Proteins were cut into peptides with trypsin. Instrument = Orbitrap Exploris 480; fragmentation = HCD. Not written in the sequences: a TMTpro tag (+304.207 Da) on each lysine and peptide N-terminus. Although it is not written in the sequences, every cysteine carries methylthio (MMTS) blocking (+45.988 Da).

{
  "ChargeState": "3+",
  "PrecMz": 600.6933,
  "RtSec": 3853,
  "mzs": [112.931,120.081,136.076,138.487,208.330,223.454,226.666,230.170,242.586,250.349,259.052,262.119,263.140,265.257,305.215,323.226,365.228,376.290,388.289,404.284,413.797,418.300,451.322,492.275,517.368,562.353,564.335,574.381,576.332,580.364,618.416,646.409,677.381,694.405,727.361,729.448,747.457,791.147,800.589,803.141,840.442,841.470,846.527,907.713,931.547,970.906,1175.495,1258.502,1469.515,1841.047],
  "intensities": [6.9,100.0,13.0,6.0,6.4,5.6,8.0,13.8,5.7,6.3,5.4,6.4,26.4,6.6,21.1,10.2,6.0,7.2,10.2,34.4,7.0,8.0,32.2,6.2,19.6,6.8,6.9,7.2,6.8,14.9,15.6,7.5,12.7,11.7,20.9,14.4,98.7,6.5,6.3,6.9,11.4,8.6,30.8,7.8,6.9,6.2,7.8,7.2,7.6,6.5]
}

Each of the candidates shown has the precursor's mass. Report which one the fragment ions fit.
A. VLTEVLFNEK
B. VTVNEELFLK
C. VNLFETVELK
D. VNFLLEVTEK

A: VLTEVLFNEK. Matched b and y fragment ions: 9 for A, 2 for B, 2 for C and 3 for D.

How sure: 99%
Assigned peaks: 451.322 [y1], 580.364 [y2], 694.405 [y3], 841.470 [y4], 404.284 [b1], 517.368 [b2], 618.416 [b3], 747.457 [b4], 846.527 [b5], 562.353 [y2-H2O], 677.381 [y3-NH3], 729.448 [b4-H2O], 376.290 [a1], 262.119 [internal FN], 120.081 [imm F], 305.215 [cleaved tag]